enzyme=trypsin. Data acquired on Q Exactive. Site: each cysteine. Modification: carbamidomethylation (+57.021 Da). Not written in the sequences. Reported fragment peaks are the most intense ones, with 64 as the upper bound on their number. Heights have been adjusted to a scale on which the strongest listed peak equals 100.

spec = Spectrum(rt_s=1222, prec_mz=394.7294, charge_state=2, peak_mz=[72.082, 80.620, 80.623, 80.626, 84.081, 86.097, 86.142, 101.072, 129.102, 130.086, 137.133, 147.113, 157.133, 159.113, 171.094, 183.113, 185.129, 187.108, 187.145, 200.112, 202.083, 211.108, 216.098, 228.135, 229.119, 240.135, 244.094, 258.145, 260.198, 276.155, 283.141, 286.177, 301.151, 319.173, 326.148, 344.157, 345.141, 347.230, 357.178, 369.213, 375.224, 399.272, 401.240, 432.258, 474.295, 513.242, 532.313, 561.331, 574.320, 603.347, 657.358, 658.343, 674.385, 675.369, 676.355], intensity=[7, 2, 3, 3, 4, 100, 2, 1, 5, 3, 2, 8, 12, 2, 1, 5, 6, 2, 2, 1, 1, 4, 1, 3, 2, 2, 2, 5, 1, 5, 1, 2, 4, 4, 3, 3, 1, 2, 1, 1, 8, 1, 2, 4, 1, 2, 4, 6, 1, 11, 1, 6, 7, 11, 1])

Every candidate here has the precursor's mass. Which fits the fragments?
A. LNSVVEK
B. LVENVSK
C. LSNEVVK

A fits best. Matched b and y fragment ions: 7 for A, 2 for B and 3 for C.

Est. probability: 99%
Labelled peaks: Imm-V 72.082 | Imm-K-17 84.081 | Imm-L/I 86.097 | y1-18 129.102 | y1-17 130.086 | y1 147.113 | internal SV-28 159.113 | internal SV 187.108 | internal NS 202.083 | b2-17 211.108 | b2 228.135 | internal VE 229.119 | y2-18 258.145 | y2 276.155 | internal NSV-18 283.141 | internal SVV 286.177 | internal NSV 301.151 | y3 375.224 | y4 474.295 | y5 561.331 | y6-18 657.358 | y6-17 658.343 | y6 675.369
Probably mixed in: LAAGQSIK, charge 2, m/z 394.24; its peaks: b2 185.129 | y2 260.198 | y3 347.230 | y5 532.313 | y6 603.347 | y7 674.385